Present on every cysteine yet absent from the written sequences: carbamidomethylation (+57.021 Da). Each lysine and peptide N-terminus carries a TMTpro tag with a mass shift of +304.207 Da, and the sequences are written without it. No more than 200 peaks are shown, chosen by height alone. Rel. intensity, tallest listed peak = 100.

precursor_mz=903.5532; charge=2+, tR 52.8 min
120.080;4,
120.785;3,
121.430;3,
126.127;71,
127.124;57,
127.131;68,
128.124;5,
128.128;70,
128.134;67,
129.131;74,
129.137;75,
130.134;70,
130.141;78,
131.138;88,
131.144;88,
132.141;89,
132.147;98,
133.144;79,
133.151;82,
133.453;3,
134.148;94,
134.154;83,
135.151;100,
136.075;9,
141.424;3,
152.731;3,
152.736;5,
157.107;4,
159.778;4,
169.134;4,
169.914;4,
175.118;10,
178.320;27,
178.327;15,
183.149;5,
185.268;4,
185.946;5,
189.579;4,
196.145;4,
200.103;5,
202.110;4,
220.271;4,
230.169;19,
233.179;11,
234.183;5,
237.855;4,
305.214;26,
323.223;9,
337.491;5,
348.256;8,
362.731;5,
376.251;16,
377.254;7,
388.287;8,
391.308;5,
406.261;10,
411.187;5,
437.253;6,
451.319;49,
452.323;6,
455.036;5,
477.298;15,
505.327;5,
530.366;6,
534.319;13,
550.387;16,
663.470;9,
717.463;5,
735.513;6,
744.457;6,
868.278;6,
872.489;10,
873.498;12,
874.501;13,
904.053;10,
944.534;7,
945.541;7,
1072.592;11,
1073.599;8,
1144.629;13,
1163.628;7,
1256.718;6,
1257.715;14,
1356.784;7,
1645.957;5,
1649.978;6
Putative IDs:
- ATGPLEAQALVK (confidence 0.99)
PTMs: only the fixed ones
Formula: C69[13C]14H142N16[15N]4O23
Monoisotopic mass: 1805.0908 Da
Matched intensity: 83%
From protein: Protein TMED8 (TMED8, Q6PL24)
Protein's organism: Homo sapiens
Neutral mass: 1805.092 Da
Stretches of unproven order: P4-L5
Annotation: y1 = 451.319, y2 = 550.387, y3 = 663.470, b1 = 376.251, b2 = 477.298, b3 = 534.319, b5 = 744.457, b6 = 873.498, b7 = 944.534, b8 = 1072.592, b10 = 1256.718, a1 = 348.256, tag ion = 305.214, reporter = 126.127, reporter = 127.124, reporter = 127.131, reporter = 128.124, reporter = 128.128, reporter = 128.134, reporter = 129.131, reporter = 129.137, reporter = 130.134, reporter = 130.141, reporter = 131.138, reporter = 131.144, reporter = 132.141, reporter = 132.147, reporter = 133.144, reporter = 133.151, reporter = 134.148, reporter = 134.154, reporter = 135.151, b1 M+1 = 377.254, y1 M+1 = 452.323, b6 M+1 = 874.501, b7 M+1 = 945.541, b8 M+1 = 1073.599

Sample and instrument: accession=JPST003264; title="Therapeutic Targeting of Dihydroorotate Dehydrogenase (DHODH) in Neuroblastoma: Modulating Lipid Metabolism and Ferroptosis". The specimen is from Homo sapiens. Conditions of this sample: strain: SK-N-BE(2)C; material: cells; medium: DMEM with 10% fetal bovine serum; mixed conditions: Regorafenib vs DMSO vehicle, DHODH shRNA knockdown vs LacZ control; fraction: fraction 7. Digestion of the proteins employed trypsin. Spectra were acquired by HCD fragmentation; the instrument was Orbitrap Fusion Lumos.